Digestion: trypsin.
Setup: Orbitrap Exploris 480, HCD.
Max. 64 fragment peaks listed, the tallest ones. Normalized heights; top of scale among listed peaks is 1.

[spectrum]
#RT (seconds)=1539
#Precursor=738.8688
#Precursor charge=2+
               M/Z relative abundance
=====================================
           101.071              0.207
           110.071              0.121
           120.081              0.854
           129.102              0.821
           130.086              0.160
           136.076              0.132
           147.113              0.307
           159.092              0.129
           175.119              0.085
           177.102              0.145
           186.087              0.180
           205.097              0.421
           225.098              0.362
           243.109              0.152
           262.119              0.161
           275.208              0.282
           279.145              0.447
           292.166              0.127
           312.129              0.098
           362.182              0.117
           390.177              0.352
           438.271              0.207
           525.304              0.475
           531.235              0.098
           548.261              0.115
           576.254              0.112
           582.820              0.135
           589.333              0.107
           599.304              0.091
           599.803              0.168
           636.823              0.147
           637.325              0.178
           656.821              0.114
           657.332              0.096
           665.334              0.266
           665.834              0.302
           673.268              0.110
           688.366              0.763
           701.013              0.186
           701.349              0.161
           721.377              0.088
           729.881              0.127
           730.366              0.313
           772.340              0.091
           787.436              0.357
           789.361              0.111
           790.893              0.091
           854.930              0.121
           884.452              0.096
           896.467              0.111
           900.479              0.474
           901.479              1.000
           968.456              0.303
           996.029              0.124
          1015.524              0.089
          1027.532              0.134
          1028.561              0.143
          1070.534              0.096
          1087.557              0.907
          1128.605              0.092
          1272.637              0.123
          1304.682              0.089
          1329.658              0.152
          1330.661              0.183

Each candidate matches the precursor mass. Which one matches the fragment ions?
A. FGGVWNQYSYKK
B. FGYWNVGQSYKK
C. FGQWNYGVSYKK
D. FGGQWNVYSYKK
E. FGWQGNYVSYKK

D.

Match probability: 99%
Ion assignments: 147.113 y1 | 275.208 y2 | 438.271 y3 | 525.304 y4 | 688.366 y5 | 787.436 y6 | 901.479 y7 | 1087.557 y8 | 1272.637 y10 | 636.823 y10^2 | 1329.658 y11 | 665.334 y11^2 | 205.097 b2 | 262.119 b3 | 390.177 b4 | 576.254 b5 | 789.361 b7 | 129.102 y1-H2O | 130.086 y1-NH3 | 884.452 y7-NH3 | 1070.534 y8-NH3 | 599.304 y9-H2O^2 | 599.803 y9-NH3^2 | 673.268 b6-NH3 | 772.340 b7-NH3 | 177.102 a2 | 362.182 a4 | 548.261 a5 | 186.087 internal-GQ | 243.109 internal-GGQ | 292.166 internal-YK | 101.071 immonium Q | 120.081 immonium F | 136.076 immonium Y | 159.092 immonium W | 637.325 y10^2+i | 665.834 y11^2+i | 1330.661 y11+i
Likely also present: SHSISVTAQFEKPVDLETAR (3+), giving 175.119 y1 | 225.098 b2 | 312.129 b3 | 589.333 y5 | 900.479 y8 | 1304.682 y11